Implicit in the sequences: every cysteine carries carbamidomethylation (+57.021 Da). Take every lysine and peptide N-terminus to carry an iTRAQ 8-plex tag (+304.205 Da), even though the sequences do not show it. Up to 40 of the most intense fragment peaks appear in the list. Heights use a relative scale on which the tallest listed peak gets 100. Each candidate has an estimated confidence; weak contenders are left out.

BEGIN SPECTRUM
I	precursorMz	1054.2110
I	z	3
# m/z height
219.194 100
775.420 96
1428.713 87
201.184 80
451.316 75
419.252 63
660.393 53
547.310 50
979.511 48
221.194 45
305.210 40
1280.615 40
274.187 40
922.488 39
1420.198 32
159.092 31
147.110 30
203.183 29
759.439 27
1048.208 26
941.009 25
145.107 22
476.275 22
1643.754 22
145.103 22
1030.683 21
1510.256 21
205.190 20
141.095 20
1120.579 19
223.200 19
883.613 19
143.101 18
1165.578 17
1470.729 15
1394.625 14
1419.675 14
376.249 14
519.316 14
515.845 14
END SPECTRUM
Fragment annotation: 451.316 [y1], 883.613 [y2], 1030.683 [y3], 515.845 [y3++], 759.439 [y7++], 941.009 [y10++], 419.252 [b1], 476.275 [b2], 547.310 [b3], 660.393 [b4], 775.420 [b5], 922.488 [b6], 979.511 [b7], 1165.578 [b8], 1280.615 [b9], 1643.754 [b12], 519.316 [a3], 1048.208 [prec-H2O+++], 159.092 [imm. W], 305.210 [intact tag]
Proposed peptide: NGAIDFGWDTFDEETQFKK [99%]
Theoretical neutral mass: 3159.6281 Da; Error: -5.4 ppm; Observed mass: 3159.611 Da; Order taken from the database: T10-D12, E13-Q16

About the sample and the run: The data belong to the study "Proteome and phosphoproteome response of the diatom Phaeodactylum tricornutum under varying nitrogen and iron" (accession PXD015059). The specimen is from Phaeodactylum tricornutum. Experimental condition: material: cells. Protein cleavage by trypsin. These spectra were measured on LTQ Orbitrap Velos.